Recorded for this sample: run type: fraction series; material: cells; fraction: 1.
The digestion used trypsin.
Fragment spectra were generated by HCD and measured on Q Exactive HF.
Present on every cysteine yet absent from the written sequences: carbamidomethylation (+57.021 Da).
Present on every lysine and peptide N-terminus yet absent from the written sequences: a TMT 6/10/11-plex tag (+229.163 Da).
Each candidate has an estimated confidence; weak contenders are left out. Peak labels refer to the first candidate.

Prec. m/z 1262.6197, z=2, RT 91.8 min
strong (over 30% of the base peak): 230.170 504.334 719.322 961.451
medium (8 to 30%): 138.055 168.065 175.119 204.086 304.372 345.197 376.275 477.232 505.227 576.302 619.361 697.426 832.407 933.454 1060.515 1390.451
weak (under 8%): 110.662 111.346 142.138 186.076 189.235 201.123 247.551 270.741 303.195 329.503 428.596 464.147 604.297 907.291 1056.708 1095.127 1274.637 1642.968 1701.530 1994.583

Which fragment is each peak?
719.322 b(4)
230.170 whole tag
961.451 b(6)
504.334 y(2)
345.197 b(1)
832.407 b(5)
376.275 y(1)
505.227 b(2)
477.232 a(2)
1060.515 b(7)
619.361 y(3)
933.454 a(6)
576.302 a(3)
604.297 b(3)

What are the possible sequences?
DCVDIEVFPAGENTEDQK (0.99)

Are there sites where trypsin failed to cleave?
None were missed.

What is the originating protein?
Leucine-rich repeat flightless-interacting protein 1 (LRRFIP1, Q32MZ4), residues 333 to 350.